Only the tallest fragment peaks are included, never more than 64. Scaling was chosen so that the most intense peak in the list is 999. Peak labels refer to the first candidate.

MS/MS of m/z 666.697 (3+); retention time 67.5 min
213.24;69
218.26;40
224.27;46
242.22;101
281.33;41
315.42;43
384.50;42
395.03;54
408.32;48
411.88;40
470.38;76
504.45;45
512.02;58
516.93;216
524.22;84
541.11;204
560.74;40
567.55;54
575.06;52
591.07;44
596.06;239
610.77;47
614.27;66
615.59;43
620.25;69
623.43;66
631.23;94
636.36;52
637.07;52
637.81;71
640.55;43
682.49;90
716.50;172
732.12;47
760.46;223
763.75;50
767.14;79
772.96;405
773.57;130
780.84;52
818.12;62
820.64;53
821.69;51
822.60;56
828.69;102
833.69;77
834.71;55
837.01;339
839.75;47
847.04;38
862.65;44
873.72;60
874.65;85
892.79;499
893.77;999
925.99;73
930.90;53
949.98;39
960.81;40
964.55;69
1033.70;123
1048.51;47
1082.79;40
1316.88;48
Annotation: y11 2+ = 716.50; y12 2+ +L = 772.96; y13 2+ +Q = 837.01; y14 2+ +L = 893.77; y14 3+ = 596.06; y15 2+ +L = 949.98; b2 +VL = 213.24; b5 +LQL = 567.55; b6 +D = 682.49; b8 2+ +PC[Carbamidomethyl] = 470.38; y2-H2O = 242.22
Best hit: VLLQLDPC[Carbamidomethyl]ENKIEWIK (prob. 0.99)
Formula: C91H148N22O26S
Backbone bonds with an ion: 7 of 15
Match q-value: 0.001
From protein: Ropporin-1-like protein (ROPN1L, A0A8D1L321)
Protein positions: 113-128
Neutral mass: 1997.069 Da

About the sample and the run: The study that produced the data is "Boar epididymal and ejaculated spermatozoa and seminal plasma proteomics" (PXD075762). Biological source: Sus scrofa domesticus. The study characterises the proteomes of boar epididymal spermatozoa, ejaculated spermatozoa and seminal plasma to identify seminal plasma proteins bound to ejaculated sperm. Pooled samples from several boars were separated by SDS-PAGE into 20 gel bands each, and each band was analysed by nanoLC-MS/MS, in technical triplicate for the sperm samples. Recorded for this sample: strain: Pietrain; material: epididymal spermatozoa; health: mature fertile; fraction: gel band 14; extract: SDS extraction, SDS-PAGE in-gel tryptic digest. Proteins were digested with trypsin. Fragmentation: CID; instrument: LTQ Orbitrap Velos. Fragment masses are of low resolution, good to about 0.5 m/z.